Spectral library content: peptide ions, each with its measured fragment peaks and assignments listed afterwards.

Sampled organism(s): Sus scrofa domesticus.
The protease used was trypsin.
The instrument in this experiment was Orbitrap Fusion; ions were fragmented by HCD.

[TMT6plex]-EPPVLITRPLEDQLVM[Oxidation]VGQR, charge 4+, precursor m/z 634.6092
173.493 4387
175.118 4031 "y1"
201.123 1166
230.170 2949 "whole tag"
331.218 1713 "a1"
343.254 2100
359.212 5835 "b1"
360.198 1581 "y3"
376.275 1295
403.229 3379
456.265 3179 "b2"
459.267 2756 "y4"
471.313 2520
518.256 2097
530.295 1515
542.304 4558 "y5-CH4SO"
585.356 3110
606.303 2925 "y5"
617.325 3936
641.373 3152 "y6-CH4SO"
652.386 3164 "b4"
658.333 1394
686.403 1920
701.375 1475
705.371 1665 "y6"
714.397 10000
718.373 4106
729.373 3374
750.450 1131
765.469 1970 "b5"
795.458 6187 "b12^2+"
827.481 1674
831.455 1323
845.487 1252
859.487 3394 "b13^2+"
916.028 1205 "b14^2+"
946.483 2012
962.527 1121
1071.551 2488
1075.523 2003
P(correct): 0.99